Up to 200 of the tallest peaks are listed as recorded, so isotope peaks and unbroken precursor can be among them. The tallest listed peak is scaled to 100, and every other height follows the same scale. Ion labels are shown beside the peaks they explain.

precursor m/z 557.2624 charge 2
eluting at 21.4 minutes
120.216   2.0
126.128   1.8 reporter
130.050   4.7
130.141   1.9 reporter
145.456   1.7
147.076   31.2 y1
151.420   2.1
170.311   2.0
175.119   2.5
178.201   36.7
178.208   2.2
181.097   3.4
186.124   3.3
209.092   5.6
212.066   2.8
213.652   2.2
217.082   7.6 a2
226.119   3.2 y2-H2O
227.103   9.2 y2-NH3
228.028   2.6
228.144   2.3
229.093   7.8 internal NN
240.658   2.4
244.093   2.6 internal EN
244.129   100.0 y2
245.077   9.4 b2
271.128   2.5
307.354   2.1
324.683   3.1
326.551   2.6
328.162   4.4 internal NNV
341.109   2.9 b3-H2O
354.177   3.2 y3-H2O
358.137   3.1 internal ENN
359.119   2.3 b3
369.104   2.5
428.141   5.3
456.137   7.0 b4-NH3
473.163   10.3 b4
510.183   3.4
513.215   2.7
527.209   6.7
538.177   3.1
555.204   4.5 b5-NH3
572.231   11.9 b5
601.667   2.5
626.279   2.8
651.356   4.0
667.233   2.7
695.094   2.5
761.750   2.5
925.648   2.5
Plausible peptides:
1. DENNVVAQPQ (prob. 0.99)
Modifications: none
Formula: C45H72N14O19
Calculated monoisotopic mass: 1112.5098 Da
Precursor error: +0.4 ppm
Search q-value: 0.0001
Protein: Zinc-alpha-2-glycoprotein (Azgp1, Q64726)
Position in protein: 298-307
Species: Mus musculus
Neutral mass: 1112.510 Da

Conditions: Derived from Mus musculus. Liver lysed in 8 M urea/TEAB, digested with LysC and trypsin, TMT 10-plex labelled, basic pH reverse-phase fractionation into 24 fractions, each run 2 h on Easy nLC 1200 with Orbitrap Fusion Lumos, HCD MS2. Conditions of this sample: run type: fraction series; material: liver; genotype: Hlcs floxed; time: 24 h fasted; tmt mix: eGFP-injected control and iCre-injected Hlcs liver knockout; fraction: 16. The peptides come from proteins digested with trypsin. The spectra come from Orbitrap Fusion Lumos, and fragmentation was by HCD.